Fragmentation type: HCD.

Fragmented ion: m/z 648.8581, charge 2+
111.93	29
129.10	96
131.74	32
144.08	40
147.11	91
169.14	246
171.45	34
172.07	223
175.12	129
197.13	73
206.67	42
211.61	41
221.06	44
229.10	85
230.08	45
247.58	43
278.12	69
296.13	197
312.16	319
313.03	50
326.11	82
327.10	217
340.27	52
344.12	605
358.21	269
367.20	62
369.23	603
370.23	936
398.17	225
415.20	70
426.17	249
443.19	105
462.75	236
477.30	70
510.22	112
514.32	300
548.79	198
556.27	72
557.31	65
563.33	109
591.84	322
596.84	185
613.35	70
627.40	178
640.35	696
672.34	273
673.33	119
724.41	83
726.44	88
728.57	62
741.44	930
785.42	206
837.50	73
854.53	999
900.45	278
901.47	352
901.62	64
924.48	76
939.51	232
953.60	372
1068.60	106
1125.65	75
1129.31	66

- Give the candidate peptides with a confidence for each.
  NGGDVINLRPNK
Estimated confidence: secure, 99%
Competing matches: none

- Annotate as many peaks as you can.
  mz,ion
129.10,y_1-H2O+
144.08,a_2+
147.11,y_1+
172.07,b_2+
229.10,b_3+
230.08,int GGD
326.11,b_4-H2O+
327.10,b_4-NH3+
344.12,b_4+
358.21,y_3+
415.20,a_5+
426.17,b_5-NH3+
443.19,b_5+
477.30,y_8++
514.32,y_4+
563.33,y_10++
591.84,y_11++
627.40,y_5+
640.35,precursor-NH3++
724.41,y_6-NH3+
741.44,y_6+
837.50,y_7-NH3+
854.53,y_7+
939.51,b_9+
953.60,y_8+
1125.65,y_10+